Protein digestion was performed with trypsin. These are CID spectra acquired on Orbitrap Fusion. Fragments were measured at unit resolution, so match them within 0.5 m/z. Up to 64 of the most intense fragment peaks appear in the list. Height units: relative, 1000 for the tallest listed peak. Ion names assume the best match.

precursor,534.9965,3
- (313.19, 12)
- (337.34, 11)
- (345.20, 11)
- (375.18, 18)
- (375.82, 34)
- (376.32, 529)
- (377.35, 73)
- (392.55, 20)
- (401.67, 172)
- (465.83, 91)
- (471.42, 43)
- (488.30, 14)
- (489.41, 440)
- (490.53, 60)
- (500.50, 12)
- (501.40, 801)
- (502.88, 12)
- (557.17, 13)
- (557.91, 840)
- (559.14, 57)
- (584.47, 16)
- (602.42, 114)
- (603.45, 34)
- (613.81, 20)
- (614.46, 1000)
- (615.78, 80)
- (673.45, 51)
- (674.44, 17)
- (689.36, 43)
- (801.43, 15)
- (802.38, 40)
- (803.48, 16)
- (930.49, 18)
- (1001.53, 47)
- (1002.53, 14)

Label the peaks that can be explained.
- 376.32: y1
- 489.41: y2
- 602.42: y3
- 673.45: y4
- 689.36: b5
- 802.38: b6
- 930.49: b7
- 465.83: b7 2+
- 1001.53: b8
- 501.40: b8 2+
- 614.46: b10 2+
- 471.42: y2-H2O
- 401.67: b6 2+ or y5 2+
- 557.91: y8 2+ or b9 2+
- 377.35: y1 13C
- 490.53: y2 13C
- 603.45: y3 13C
- 674.44: y4 13C
- 803.48: b6 13C
- 1002.53: b8 13C

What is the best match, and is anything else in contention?
[+229.1629]-MGAEAIQALLK[+229.1629]
Assignment confidence: 0.99

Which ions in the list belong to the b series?
b5, b6, b7, b8 and b10.